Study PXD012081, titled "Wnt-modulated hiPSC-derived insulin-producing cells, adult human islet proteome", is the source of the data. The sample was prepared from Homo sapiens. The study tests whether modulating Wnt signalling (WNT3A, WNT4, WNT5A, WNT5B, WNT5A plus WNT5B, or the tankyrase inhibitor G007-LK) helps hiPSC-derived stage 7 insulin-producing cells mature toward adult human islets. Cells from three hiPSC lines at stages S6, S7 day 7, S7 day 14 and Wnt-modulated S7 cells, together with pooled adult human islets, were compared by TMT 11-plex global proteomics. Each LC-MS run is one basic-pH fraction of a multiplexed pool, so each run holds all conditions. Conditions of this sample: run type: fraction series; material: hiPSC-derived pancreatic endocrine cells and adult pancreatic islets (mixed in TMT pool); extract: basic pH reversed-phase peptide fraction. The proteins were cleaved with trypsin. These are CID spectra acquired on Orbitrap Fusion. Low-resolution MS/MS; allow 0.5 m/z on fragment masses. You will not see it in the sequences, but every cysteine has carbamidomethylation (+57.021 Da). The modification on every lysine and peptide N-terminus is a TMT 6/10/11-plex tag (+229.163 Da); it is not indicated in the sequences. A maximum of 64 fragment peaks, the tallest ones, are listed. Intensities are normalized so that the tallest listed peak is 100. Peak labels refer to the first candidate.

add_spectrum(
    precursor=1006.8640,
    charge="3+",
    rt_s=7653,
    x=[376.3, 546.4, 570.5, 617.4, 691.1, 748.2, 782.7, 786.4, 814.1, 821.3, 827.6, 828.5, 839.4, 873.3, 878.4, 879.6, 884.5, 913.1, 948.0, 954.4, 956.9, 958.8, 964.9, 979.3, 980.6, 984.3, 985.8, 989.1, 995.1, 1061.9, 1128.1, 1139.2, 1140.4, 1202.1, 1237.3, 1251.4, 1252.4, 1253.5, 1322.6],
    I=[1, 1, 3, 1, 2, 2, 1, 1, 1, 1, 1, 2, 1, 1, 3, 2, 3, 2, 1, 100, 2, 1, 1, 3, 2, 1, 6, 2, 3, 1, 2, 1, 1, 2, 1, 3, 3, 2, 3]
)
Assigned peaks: y11 (1251.4) | b8++ (570.5) | y8 (979.3) | y7 (878.4) | b14++ (913.1)
Sequences that fit:
1. EVQTVSEHIQNCLGSQTGGFAGIK	99%
Molecular formula: C124[13C]8H214N34[15N]2O42S
Theoretical neutral mass: 3017.5646 Da
From protein: Midasin (MDN1, Q9NU22)
Organism: Homo sapiens
Order taken from the database: E1-H8, I9-L13, S15-Q16, G18-K24